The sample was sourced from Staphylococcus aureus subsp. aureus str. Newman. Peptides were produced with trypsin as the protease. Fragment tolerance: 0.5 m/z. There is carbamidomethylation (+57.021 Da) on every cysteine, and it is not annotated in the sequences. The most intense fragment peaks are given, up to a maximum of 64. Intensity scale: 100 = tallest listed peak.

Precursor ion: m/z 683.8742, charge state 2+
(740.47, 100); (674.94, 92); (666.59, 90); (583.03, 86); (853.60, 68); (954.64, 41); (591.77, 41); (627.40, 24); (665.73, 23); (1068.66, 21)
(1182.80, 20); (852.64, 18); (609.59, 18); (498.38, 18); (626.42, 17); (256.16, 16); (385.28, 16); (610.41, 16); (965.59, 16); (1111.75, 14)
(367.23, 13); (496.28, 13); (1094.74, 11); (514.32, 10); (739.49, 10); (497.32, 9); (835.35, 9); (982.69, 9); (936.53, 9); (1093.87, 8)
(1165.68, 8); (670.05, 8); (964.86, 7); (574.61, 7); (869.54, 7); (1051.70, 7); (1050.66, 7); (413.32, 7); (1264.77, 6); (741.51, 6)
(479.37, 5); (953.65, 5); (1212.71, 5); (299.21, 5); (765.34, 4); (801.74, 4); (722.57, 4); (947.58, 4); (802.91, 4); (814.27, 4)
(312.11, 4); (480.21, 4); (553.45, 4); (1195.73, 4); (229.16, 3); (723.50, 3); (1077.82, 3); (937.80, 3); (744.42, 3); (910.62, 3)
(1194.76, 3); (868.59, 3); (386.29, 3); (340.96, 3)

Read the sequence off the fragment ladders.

The precursor ion (m/z 683.8742, charge 2+) has a neutral mass of 1365.734 Da.

Starting from water plus a proton (19.018), the y series reads from the C-terminus:
y? 256.16: +237.14 = an unassigned stretch
y? 385.28: +129.12 = E
y? 498.38: +113.10 = L/I
y? 626.42: +128.04 = K/Q
y? 740.47: +114.05 = N
y? 853.60: +113.13 = L/I
y? 954.64: +101.04 = T
y? 1068.66: +114.02 = N
y? 1182.80: +114.14 = N
Between the last y ion and the whole peptide (MH+): 183.94 = a gap (could be A + L/I, or P + S, in either order)

b-ion series, N-terminus onward, starting at 1.007 (a proton):
b? 299.21: +298.20 = an unassigned stretch
b? 413.32: +114.11 = N
b? 514.32: +101.00 = T
b? 627.40: +113.08 = L/I
b? 869.54: +242.14 = a gap (could be E + L/I, or K/Q + N, in either order)
b? 982.69: +113.15 = L/I
b? 1111.75: +129.06 = E
b? 1212.71: +100.96 = T
From the last b ion up to MH+ less water: 136.02 = an unassigned stretch

Combined: <183.94>NNTLN(K/Q)LET<136.02>. These steps give only the mass of each gap. I and L are not distinguished.

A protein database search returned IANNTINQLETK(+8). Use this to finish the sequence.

183.94 = IA (calculated 184.121)
136.02 = K(+8) (calculated 136.109)
Whole peptide: calculated 1365.734 Da, measured 1365.734.

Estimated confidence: 99%
Annotated peaks: y2 256.16; b3 299.21; y3-H2O 367.23; y3 385.28; y3 isotope 386.29; b4 413.32; b5-H2O 496.28; y4 498.38; b5 514.32; y10-H2O++ 583.03; y10++ 591.77; y5 626.42; b6 627.40; precursor-H2O++ 674.94; y6-H2O 722.57; y6 740.47; y7 853.60; b8 869.54; y8-H2O 936.53; y8 954.64; b9-NH3 965.59; b9 982.69; y9-H2O 1050.66; y9-NH3 1051.70; y9 1068.66; b10 1111.75; y10-NH3 1165.68; y10 1182.80; b11-H2O 1194.76; b11-NH3 1195.73; b11 1212.71